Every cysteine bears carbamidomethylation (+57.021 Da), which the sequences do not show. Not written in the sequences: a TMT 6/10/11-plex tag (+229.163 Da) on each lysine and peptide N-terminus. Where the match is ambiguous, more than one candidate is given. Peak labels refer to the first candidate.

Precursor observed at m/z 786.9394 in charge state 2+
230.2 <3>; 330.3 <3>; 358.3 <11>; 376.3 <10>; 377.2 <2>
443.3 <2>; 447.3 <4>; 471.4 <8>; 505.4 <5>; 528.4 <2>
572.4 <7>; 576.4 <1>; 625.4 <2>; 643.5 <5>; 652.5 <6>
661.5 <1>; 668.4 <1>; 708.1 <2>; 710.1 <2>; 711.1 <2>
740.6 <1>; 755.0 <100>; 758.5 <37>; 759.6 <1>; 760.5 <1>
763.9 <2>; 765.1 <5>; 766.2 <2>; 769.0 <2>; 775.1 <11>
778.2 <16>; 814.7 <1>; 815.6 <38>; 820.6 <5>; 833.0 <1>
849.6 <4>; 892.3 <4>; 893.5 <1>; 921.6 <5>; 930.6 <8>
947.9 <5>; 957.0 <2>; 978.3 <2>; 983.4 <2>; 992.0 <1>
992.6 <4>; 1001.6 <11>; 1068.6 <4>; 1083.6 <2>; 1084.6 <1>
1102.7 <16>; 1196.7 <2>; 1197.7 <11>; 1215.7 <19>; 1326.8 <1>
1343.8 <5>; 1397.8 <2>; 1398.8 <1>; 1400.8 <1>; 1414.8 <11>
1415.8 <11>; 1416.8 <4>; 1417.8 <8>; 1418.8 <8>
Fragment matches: 376.3 [y1] | 505.4 [y2] | 652.5 [y3] | 815.6 [y4] | 930.6 [y5] | 1001.6 [y6] | 1102.7 [y7] | 1215.7 [y8] | 358.3 [b1] | 471.4 [b2] | 572.4 [b3] | 643.5 [b4] | 758.5 [b5] | 921.6 [b6] | 1068.6 [b7] | 1197.7 [b8] | 625.4 [b4-H2O] | 330.3 [a1] | 443.3 [a2] | 778.2 [precursor-H2O(2+)] | 377.2 [y1 M+1] | 759.6 [b5 M+1]
Peptide call: QLTADYFEK
Match probability: 0.99
Mods: only the fixed ones
Formula: C67[13C]8H115N13[15N]2O21
Calculated monoisotopic mass: 1571.8601 Da
Precursor error: +2.6 ppm
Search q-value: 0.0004
Species: Homo sapiens
Observed mass: 1571.864 Da
Stretches of unproven order: none

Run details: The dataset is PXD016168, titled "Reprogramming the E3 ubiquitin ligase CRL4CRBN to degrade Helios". In terms of species, the sample is from Homo sapiens. Conditions of this sample: run type: fraction series; strain: Jurkat; material: cells; health: T-cell acute lymphoblastic leukemia cell line; time: 4 hours; tmt channels: vehicle (DMSO) x3, ALV1 1 µM, ALV2 1 µM; fraction: 10. The digestion used trypsin. Fragmentation: CID; instrument: Orbitrap Fusion Lumos. Fragment tolerance: 0.5 m/z.